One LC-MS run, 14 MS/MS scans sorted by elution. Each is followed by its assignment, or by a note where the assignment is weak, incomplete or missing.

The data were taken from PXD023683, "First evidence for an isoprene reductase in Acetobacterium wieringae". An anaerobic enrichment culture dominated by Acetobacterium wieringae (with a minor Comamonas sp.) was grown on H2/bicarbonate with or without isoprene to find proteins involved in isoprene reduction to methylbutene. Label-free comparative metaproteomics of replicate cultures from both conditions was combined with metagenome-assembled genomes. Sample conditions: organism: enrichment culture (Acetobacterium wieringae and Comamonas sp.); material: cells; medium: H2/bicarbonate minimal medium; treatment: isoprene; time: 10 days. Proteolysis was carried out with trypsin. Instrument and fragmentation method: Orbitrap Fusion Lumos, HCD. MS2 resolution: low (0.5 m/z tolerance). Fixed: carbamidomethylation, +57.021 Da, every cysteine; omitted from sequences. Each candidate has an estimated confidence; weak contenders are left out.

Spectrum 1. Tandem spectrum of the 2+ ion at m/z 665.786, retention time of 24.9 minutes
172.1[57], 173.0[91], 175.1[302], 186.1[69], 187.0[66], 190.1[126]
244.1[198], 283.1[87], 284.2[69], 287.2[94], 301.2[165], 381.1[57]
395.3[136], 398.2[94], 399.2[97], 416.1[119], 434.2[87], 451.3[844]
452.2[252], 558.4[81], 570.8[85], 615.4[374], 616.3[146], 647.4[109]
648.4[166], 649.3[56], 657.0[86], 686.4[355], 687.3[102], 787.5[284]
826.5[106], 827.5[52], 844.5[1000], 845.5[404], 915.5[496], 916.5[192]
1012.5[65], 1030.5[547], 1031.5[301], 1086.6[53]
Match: N[Deamidated]GQDAGTAGYGYR
How sure: 90%
Other contenders: -
Peak labels:
y8 844.5
y10 1030.5
y9 915.5
y8 M+1 845.5
y5 615.4
y6 686.4
y1 175.1
y10 M+1 1031.5
y7 787.5
y9 M+1 916.5
b3 301.2
y5 M+1 616.3
y3 395.3
b4 416.1
y8-18 826.5
y6 M+1 687.3
b4-17 399.2
b4-18 398.2
b2 173.0
b3-18 283.1
prec-18^2 657.0
y11-18^2 570.8
y4 558.4
y10-18 1012.5

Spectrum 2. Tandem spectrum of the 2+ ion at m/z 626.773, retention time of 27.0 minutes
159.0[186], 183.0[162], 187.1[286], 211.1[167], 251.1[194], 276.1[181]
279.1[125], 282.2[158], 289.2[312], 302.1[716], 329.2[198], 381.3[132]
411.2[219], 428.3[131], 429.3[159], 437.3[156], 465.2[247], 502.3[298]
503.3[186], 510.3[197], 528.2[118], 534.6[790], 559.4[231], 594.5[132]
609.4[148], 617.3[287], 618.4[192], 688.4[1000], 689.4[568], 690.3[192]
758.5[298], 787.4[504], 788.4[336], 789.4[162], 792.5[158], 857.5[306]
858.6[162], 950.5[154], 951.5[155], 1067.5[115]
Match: DADYVADVN[Deamidated]NR
How sure: 75%
Other contenders: DADYVADVNN[Deamidated]R (10%)
Too few site-determining ions to place the modification firmly.
Peak labels under the best match:
b3 302.1
y6 689.4
y7 788.4
y2 289.2
b6-18 617.3
b2 187.1
b4 465.2
y6 M+1 690.3
a2 159.0
y4 503.3
y7 M+1 789.4
a4 437.3
y8 951.5

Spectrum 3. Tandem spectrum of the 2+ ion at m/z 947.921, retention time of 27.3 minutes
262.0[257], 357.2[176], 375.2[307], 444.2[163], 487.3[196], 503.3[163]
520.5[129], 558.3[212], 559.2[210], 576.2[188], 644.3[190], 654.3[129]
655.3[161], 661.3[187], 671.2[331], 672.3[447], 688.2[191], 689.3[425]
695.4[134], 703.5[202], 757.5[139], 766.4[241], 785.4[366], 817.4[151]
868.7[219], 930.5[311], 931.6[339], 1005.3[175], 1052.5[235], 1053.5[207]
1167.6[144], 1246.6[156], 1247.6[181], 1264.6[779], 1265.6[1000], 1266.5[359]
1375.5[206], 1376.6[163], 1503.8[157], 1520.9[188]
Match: M[Oxidation]NLQQPN[Deamidated]GNDATGTFNR
How sure: 80%
Other contenders: M[Oxidation]NLQQPNGN[Deamidated]DATGTFNR (15%)
Too few site-determining ions to place the modification firmly.
Peak labels under the best match:
y12 1264.6
b3 375.2
b2 262.0
y7 766.4
y10 1052.5
y5-18 576.2
y14 1520.9
y12-17 1247.6
b3-18 357.2
b4 503.3
y12-18 1246.6
y15^2 817.4
y11 1167.6
y6 695.4

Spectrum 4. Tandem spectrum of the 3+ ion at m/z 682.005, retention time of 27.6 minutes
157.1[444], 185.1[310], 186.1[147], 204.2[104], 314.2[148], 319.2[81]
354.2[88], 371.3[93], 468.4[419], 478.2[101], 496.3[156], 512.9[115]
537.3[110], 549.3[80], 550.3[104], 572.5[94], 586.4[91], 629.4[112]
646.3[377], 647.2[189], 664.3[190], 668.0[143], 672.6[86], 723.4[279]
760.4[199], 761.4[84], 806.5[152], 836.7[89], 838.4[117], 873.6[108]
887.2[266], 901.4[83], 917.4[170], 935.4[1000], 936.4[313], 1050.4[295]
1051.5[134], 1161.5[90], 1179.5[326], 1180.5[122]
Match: TGITAEKHDAFINPTEDGK
How sure: 99%
Other contenders: -
Peak labels:
b9-18^2 468.4
y6 646.3
y16^2 887.2
y7 760.4
y6 M+1 647.2
b8 838.4
b10^2 512.9
y6-17 or y17^3 629.4
y10-18^2 537.3
y8 873.6
y2 204.2
b11^2 586.4
y15^2 836.7
y12^2 672.6
y7 M+1 761.4
y3 319.2
y5 549.3

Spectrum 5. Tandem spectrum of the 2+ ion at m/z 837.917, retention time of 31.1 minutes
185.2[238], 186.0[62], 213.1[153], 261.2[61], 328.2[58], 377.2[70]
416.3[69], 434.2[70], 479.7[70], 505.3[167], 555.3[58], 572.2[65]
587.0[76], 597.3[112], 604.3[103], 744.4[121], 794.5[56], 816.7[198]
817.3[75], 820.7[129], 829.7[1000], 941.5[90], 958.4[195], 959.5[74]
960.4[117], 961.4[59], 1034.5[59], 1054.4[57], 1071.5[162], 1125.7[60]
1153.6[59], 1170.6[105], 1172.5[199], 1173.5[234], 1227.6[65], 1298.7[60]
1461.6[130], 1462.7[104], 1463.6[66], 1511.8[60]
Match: [Carbamyl]-RQEDVSAEIVGATEK
How sure: 80%
Other contenders: something unlisted (20%)
Peak labels:
b8 958.4
y5 505.3
b9 1071.5
b10 1170.6
y6 604.3
b8-17 941.5
b8 M+1 959.5
y3 377.2
b8^2 479.7
b11 1227.6
b4 572.2
b14-17 1511.8
b12 1298.7
b10-17 1153.6
b4-17 555.3
b2 328.2
b9-17 1054.4

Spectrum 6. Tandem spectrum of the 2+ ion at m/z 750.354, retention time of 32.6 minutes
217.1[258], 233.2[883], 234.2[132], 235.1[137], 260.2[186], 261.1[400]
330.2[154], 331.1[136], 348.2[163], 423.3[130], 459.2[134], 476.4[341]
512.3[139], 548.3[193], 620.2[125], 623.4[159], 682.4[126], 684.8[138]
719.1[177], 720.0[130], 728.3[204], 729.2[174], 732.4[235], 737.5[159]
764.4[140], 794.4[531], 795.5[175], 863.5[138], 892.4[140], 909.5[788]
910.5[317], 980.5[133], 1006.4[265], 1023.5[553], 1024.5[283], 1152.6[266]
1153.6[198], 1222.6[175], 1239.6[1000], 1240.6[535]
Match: LFSENN[Deamidated]GNFSEIK
How sure: 95%
Other contenders: -
Peak labels:
y11 1239.6
a2 233.2
y8 909.5
y9 1023.5
y7 794.4
b2 261.1
y4 476.4
y8 M+1 910.5
b9 1024.5
y10 1152.6
b9-18 1006.4
y10 M+1 1153.6
y2 260.2
y7 M+1 795.5
b11-18 or y11-17 1222.6
b3 348.2
y5 623.4
y6 737.5
b3-18 330.2
y8-17 892.4
y9^2 512.3
b4-18 or y4-17 459.2

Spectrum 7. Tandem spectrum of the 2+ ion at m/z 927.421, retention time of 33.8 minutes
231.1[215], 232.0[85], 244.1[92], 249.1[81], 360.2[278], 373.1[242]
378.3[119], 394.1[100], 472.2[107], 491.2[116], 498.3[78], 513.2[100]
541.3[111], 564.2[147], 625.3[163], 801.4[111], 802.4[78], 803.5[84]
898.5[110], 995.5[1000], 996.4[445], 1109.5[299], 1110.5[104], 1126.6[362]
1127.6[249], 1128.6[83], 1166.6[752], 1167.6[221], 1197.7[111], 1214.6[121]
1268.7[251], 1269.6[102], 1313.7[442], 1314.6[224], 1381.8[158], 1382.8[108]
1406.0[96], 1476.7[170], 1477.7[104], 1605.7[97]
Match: FTEYFGNPSSVYTEGR
How sure: 99%
Other contenders: -
Peak labels:
y9 995.5
y11 1166.6
y9 M+1 996.4
y12 1313.7
y10 1109.5
b3-18 360.2
y12 M+1 1314.6
y11 M+1 1167.6
b2-18 231.1
y13 1476.7
y5 625.3
b3 378.3
b4 541.3
y8 898.5
y13 M+1 1477.7
y10 M+1 1110.5
a4 513.2
y14 1605.7
y14^2 803.5
b2 249.1
y9^2 498.3

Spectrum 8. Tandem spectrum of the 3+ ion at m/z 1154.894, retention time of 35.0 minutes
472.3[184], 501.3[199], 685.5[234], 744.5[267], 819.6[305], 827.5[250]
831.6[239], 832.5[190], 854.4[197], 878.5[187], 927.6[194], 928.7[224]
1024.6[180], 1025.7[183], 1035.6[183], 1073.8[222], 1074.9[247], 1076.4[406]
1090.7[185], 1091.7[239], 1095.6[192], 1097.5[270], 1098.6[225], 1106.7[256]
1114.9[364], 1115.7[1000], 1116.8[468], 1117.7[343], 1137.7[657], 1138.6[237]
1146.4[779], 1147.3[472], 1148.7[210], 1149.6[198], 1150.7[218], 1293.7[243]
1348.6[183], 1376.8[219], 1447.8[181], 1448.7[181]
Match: GIEQVSNVVQTNSATAEESAASSQ[Deamidated]ELSGQAEVLK
How sure: 45%
Other contenders: GIEQVSNVVQTNSATAEESAASSQELSGQ[Deamidated]AEVLK (5%); something unlisted (50%)
Too few site-determining ions to place the modification firmly.
Peak labels under the best match:
b11-18 1137.7
y22^2 1097.5
y7 744.5
b8 827.5
y8 831.6
b11-18 M+1 1138.6
y10 1073.8
y13 1376.8
y9-17 927.6
y14 M+1 1448.7
y14 1447.8

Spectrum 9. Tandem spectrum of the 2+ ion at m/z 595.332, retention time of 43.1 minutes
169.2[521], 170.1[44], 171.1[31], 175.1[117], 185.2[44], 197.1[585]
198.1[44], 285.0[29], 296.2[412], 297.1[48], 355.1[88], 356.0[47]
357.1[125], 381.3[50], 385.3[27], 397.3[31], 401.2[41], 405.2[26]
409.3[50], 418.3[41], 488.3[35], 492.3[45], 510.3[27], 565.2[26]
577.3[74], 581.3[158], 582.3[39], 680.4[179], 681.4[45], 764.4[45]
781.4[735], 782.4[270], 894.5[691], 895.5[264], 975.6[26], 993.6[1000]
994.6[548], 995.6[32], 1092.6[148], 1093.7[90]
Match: PVVITVYQDR
How sure: 99%
Other contenders: -
Peak labels:
y8 993.6
y6 781.4
y7 894.5
b2 197.1
y8 M+1 994.6
a2 169.2
b3 296.2
y6 M+1 782.4
y7 M+1 895.5
y5 680.4
y4 581.3
y9 1092.6
y1 175.1
y9 M+1 1093.7
b4 409.3
a4 381.3
y5 M+1 681.4
y6-17 764.4
b5-18 492.3
y3 418.3
y3-17 401.2
y4 M+1 582.3
y8-18^2 488.3
b5 510.3
y8-18 975.6

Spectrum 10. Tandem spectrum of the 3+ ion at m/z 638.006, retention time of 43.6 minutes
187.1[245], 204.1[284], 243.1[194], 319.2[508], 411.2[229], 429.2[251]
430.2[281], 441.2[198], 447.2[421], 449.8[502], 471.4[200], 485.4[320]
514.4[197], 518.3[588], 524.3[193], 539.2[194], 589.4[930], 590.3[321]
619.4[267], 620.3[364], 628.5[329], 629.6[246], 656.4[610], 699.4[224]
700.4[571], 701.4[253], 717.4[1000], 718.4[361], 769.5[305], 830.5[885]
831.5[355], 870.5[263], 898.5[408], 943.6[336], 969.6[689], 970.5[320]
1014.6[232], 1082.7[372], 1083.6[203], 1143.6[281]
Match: VSGDSPIIEALIQAAQN[Deamidated]GK
How sure: 98%
Other contenders: -
Peak labels:
y7 717.4
y6 589.4
y8 830.5
b10 969.6
b7 656.4
y5 518.3
y7-17 700.4
y3 319.2
b9^2 449.8
y4 447.2
b9 898.5
b11 1082.7
y7 M+1 718.4
y8 M+1 831.5
y9 943.6
y6 M+1 590.3
b10^2 485.4
b10 M+1 970.5
b8 769.5
y2 204.1
y4-17 430.2
y11 1143.6
a9 870.5
y7-17 M+1 701.4
y4-18 429.2
b2 187.1
y10 1014.6
y7-18 699.4
b11 M+1 1083.6

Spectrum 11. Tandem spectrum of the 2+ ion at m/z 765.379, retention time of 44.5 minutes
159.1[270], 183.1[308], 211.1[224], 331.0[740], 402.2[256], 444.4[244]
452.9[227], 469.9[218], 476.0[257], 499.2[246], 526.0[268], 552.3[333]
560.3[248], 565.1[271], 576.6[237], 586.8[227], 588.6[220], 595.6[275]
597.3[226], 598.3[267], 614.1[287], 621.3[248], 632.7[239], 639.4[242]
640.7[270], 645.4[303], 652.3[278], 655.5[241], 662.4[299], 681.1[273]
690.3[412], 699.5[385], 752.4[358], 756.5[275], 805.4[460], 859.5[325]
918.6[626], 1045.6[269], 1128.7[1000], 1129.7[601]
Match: [Carbamyl]-GDDAPIIDIEAMVK
How sure: 35%
Other contenders: something unlisted (65%)
Peak labels:
y10 1128.7
b3 331.0
y8 918.6
y10 M+1 1129.7
y7 805.4
y6 690.3
prec-18^2 756.5
y10^2 565.1
b4 402.2
y5-17 560.3
b5 499.2

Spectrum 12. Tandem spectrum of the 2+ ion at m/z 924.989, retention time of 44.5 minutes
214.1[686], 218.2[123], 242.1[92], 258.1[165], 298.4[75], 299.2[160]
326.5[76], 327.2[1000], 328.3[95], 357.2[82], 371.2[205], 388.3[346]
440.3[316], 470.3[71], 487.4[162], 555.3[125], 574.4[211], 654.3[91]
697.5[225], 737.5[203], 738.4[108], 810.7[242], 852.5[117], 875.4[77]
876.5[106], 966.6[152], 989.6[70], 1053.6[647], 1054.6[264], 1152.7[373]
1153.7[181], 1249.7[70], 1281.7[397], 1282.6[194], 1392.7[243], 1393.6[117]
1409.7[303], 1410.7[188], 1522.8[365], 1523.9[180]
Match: [Carbamyl]-VAIIQEVSNDYSVGLAK
How sure: 75%
Other contenders: something unlisted (25%)
Peak labels:
b3 327.2
b2 214.1
y10 1053.6
y12 1281.7
y11 1152.7
y14 1522.8
y4 388.3
b4 440.3
y13 1409.7
y10 M+1 1054.6
y13-17 1392.7
b6 697.5
y6 574.4
y4-17 371.2
y7 737.5
y12 M+1 1282.6
y13 M+1 1410.7
y11 M+1 1153.7
y14 M+1 1523.9
y5 487.4
a3 299.2
y9 966.6
y2 218.2
y13-17 M+1 1393.6
y8 852.5
y7 M+1 738.4
y5-17 470.3

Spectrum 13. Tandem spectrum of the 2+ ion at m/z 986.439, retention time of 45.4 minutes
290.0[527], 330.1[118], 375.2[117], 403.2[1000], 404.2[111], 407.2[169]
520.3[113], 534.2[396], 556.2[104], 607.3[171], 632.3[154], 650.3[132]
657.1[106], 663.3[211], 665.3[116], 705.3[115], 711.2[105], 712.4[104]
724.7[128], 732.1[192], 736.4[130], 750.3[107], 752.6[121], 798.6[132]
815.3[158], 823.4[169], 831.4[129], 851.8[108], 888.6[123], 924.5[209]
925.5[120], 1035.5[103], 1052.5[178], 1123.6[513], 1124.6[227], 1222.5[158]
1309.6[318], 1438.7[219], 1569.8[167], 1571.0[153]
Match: [Carbamyl]-DMIMESVAQTSESLMEK
How sure: 90%
Other contenders: -
Peak labels:
b3 403.2
b2 290.0
y10 1123.6
b4 534.2
y12 1309.6
y10 M+1 1124.6
y13 1438.7
b5 663.3
y8 924.5
y9 1052.5
y5 607.3
y7 823.4
y3 407.2
y14 1569.8
y11 1222.5
y14 M+1 1571.0
y6 736.4
b7-18 831.4
y8 M+1 925.5
a3 375.2
y4 520.3
b3 M+1 404.2
b6 750.3
y9-17 1035.5

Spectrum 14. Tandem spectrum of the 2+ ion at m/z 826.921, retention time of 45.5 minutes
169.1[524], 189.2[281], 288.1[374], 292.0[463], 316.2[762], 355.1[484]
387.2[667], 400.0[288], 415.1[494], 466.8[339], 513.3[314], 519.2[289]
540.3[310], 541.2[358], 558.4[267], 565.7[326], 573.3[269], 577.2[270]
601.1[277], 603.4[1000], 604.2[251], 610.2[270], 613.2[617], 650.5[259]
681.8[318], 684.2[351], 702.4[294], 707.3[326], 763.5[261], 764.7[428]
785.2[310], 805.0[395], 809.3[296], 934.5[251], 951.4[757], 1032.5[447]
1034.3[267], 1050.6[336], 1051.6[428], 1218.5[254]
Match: VADTNGVYMVPAFVGL
How sure: 90%
Other contenders: -
Peak labels:
y6 603.4
b9 951.4
b4 387.2
b10-18 1032.5
y3 288.1
b6-17 541.2
b10 1050.6
b6-18 540.3
y7 702.4
y2 189.2
b6 558.4
b12 1218.5
y6 M+1 604.2
b9-17 934.5